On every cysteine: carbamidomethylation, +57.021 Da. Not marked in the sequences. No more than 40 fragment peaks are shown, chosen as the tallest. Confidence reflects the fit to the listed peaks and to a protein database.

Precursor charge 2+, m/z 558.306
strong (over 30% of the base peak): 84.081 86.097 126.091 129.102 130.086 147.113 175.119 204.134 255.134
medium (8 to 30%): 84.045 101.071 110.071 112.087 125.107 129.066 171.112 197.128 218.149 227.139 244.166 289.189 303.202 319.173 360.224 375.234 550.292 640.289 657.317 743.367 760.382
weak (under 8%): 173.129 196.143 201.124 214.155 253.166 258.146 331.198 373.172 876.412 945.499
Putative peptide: [Acetyl]-KSDLGNVAAAK 90%
Modifications: acetylation on the N-terminus
Elemental formula: C47H82N14O17
Monoisotopic mass: 1114.5982 Da
Matched intensity: 54%
Backbone bonds with an ion: 8 of 10
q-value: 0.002
Peaks accounted for: 147.113 y1, 218.149 y2, 289.189 y3, 360.224 y4, 945.499 y10, 171.112 b1, 258.146 b2, 373.172 b3, 657.317 b6, 129.102 y1-H2O, 130.086 y1-NH3, 201.124 y2-NH3, 640.289 b6-NH3, 84.081 imm K-NH3, 86.097 imm L/I

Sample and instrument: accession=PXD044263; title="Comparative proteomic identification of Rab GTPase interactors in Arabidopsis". In terms of species, the sample is from Arabidopsis thaliana. The sample: strain: Col-0; material: roots; treatment: naphthyl acetic acid; dose: 5 µM; time: 3 days after treatment (17 days growth); medium: 0.3x Murashige and Skoog, 1% sucrose, liquid; extract: anti-GFP co-immunoprecipitation of crosslinked microsomes. Proteins were proteolysed with trypsin. Tandem mass spectra were obtained on Q Exactive.